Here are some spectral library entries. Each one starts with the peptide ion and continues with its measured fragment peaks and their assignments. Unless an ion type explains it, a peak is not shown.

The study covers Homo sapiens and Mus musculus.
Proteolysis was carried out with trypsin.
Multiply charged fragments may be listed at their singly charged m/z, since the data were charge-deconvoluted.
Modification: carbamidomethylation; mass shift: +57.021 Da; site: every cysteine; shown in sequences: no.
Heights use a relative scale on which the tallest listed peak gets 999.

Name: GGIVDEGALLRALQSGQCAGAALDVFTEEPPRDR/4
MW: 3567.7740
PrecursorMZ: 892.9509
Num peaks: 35
101.071 14 imm(Q)
120.080 14 imm(F)
175.118 27 y1
200.138 20 a3
228.133 145 b3
299.206 29 a4
320.677 24 y5++
327.201 41 b4
808.397 16 y14++
812.406 10 b9
957.499 27 y26+++
1007.962 13 y18-NH3++
1064.568 16 b11-NH3
1114.556 61 y31+++
1152.548 16 y21++
1152.631 18 b12
1245.615 45 y10
1265.705 27 b13
1473.737 26 y12
1544.753 43 y13
1672.821 161 y15
1743.855 160 y16
1903.886 172 y17
2031.933 33 y18
2175.993 161 y20
2287.020 20 y21-NH3
2644.280 83 y24
2757.367 119 y25
2941.491 80 y27
2980.459 43 y28-H2O
2998.497 542 y28
3127.536 272 y29
3225.529 66 y30-NH3
3242.547 999 y30
3324.580 25 y31-NH3
Confidence: very strong